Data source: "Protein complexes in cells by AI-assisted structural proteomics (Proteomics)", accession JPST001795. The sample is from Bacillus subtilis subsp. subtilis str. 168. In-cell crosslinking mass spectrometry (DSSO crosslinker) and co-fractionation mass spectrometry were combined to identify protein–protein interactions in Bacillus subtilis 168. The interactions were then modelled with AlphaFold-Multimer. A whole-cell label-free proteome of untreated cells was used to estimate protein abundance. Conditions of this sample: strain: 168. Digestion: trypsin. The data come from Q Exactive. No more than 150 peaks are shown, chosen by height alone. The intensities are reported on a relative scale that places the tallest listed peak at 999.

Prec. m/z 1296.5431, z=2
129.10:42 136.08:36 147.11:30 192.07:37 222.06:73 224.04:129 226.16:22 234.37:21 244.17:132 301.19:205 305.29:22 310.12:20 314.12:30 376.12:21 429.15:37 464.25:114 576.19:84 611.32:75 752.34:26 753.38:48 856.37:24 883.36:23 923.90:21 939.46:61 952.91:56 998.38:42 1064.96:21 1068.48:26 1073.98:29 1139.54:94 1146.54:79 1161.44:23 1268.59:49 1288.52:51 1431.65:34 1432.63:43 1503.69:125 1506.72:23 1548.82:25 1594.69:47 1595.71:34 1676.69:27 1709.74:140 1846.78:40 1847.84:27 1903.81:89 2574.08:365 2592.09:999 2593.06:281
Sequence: EAMDEIGHDYYEAEGEAAFYGPK - 99%
Intensity explained: 64% | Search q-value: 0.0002 | From protein: Threonine--tRNA ligase 1 (thrS, P18255) | Location: 451-473 | Organism: Bacillus subtilis | Observed mass: 2591.072 Da | Order taken from the database: E1-E5, G15-E16
Annotation:
129.10: y1-H2O
136.08: immonium Y
147.11: y1
226.16: y2-H2O
244.17: y2
301.19: y3
310.12: internal-GHD
314.12: b3-H2O
376.12: internal-MDE
429.15: b4-H2O
464.25: y4
576.19: b5
611.32: y5
753.38: y7
883.36: b8
923.90: y16 2+
939.46: y9
998.38: b9
1064.96: y19-NH3 2+
1068.48: y10
1139.54: y11
1161.44: b10
1268.59: y12
1431.65: y13
1594.69: y14
1709.74: y15
1846.78: y16
1903.81: y17
2592.09: precursor